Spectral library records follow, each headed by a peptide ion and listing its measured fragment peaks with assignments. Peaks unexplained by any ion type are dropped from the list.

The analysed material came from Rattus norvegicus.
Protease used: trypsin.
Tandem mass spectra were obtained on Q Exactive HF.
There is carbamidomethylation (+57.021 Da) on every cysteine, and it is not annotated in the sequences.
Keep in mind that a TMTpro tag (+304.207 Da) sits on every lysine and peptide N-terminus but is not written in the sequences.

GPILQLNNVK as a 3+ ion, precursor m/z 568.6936
214.155 -> I=212 internal-LQ-CO,
228.134 -> I=345 internal-LN,
229.093 -> I=457 internal-NN,
242.150 -> I=1001 internal-LQ,
305.214 -> I=805 whole tag,
342.177 -> I=166 internal-LNN,
362.236 -> I=2155 b1,
451.320 -> I=6279 y1,
459.289 -> I=251 b2,
544.378 -> I=2603 a3,
550.388 -> I=1661 y2,
572.372 -> I=10000 b3,
647.405 -> I=320 y3-NH3,
657.462 -> I=671 a4,
664.431 -> I=1342 y3,
685.457 -> I=6387 b4,
761.449 -> I=965 y4-NH3,
778.474 -> I=1361 y4,
785.521 -> I=456 a5,
813.515 -> I=4084 b5,
874.531 -> I=411 y5-NH3,
891.558 -> I=514 y5,
926.599 -> I=401 b6,
1154.684 -> I=138 b8
Match probability: 99%

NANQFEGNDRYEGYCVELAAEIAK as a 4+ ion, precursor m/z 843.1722
115.086 -> I=181 internal-AA-CO,
120.081 -> I=541 Imm-F,
136.075 -> I=775 Imm-Y,
143.081 -> I=245 internal-AA,
185.128 -> I=234 internal-LA,
201.087 -> I=360 internal-AE,
215.139 -> I=285 internal-EL-CO,
229.118 -> I=287 internal-VE,
232.111 -> I=219 internal-CV-CO,
243.133 -> I=193 internal-EL,
260.106 -> I=225 internal-CV,
272.124 -> I=233 internal-AAE,
305.214 -> I=302 whole tag,
389.148 -> I=445 internal-CVE,
419.257 -> I=275 b1,
451.319 -> I=3489 y1,
490.294 -> I=233 b2,
522.357 -> I=5513 y2,
604.337 -> I=557 b3,
635.441 -> I=2214 y3,
732.395 -> I=1461 b4,
746.474 -> I=246 y4-H2O,
764.483 -> I=1304 y4,
835.520 -> I=1097 y5,
879.463 -> I=573 b5,
906.557 -> I=432 y6,
1008.510 -> I=474 b6,
1294.597 -> I=289 b9,
1450.699 -> I=391 b10,
1613.760 -> I=576 b11,
1725.777 -> I=245 b12-NH3,
1742.804 -> I=2727 b12,
1782.801 -> I=388 b13-NH3,
1799.825 -> I=3008 b13,
1934.894 -> I=1054 a14,
1944.867 -> I=677 b14-H2O,
1962.888 -> I=6606 b14,
2094.924 -> I=961 a15,
2104.896 -> I=605 b15-H2O,
2122.918 -> I=6558 b15,
2193.992 -> I=551 a16,
2221.988 -> I=2610 b16,
2323.035 -> I=875 a17,
2333.008 -> I=663 b17-H2O,
2351.029 -> I=10000 b17,
2436.118 -> I=195 a18,
2464.115 -> I=1268 b18,
2535.152 -> I=945 b19,
2606.189 -> I=468 b20,
2735.231 -> I=667 b21
Match probability: 99%

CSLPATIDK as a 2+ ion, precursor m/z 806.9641
305.214 -> I=1121 whole tag,
437.250 -> I=403 a1,
451.319 -> I=3369 y1,
465.245 -> I=1493 b1,
498.255 -> I=270 internal-PATID,
524.282 -> I=470 a2,
534.266 -> I=368 b2-H2O,
552.277 -> I=2998 b2,
566.346 -> I=1581 y2,
637.366 -> I=2209 a3,
647.350 -> I=815 b3-H2O,
665.361 -> I=4834 b3,
679.430 -> I=836 y3,
762.412 -> I=274 b4,
780.478 -> I=1251 y4,
833.450 -> I=1128 b5,
851.515 -> I=442 y5,
916.488 -> I=298 b6-H2O,
930.557 -> I=416 y6-H2O,
934.499 -> I=1246 b6,
948.568 -> I=6665 y6,
1029.571 -> I=397 b7-H2O,
1047.582 -> I=599 b7,
1061.652 -> I=519 y7,
1148.683 -> I=693 y8,
1162.608 -> I=1504 b8,
1612.922 -> I=10000 precursor
Match probability: 99%

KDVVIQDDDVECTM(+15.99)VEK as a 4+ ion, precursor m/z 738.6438
249.090 -> I=286 internal-TM(+15.99),
262.085 -> I=126 internal-CT,
305.214 -> I=211 whole tag,
346.088 -> I=169 internal-DDD,
409.121 -> I=158 internal-CTM(+15.99),
451.319 -> I=1699 y1,
474.146 -> I=273 internal-QDDD,
562.352 -> I=472 y2-H2O,
580.362 -> I=3071 y2,
679.431 -> I=2004 y3,
762.469 -> I=547 y4-CH4SO,
826.465 -> I=591 y4,
852.543 -> I=737 b2,
863.515 -> I=308 y5-CH4SO,
927.513 -> I=332 y5,
951.611 -> I=901 b3,
1022.683 -> I=205 a4,
1023.547 -> I=204 y6-CH4SO,
1050.680 -> I=3281 b4,
1087.545 -> I=166 y6,
1135.769 -> I=132 a5,
1163.764 -> I=3093 b5,
1263.828 -> I=141 a6,
1291.822 -> I=1664 b6,
1406.849 -> I=1016 b7,
1521.876 -> I=1044 b8,
1618.885 -> I=544 b9-H2O,
1636.902 -> I=10000 b9,
1707.977 -> I=426 a10,
1717.956 -> I=221 b10-H2O,
1735.971 -> I=2637 b10,
1837.019 -> I=203 a11,
1846.999 -> I=219 b11-H2O,
1865.013 -> I=2333 b11,
1997.049 -> I=171 a12,
2025.044 -> I=228 b12,
2108.082 -> I=211 b13-H2O
Match probability: 99%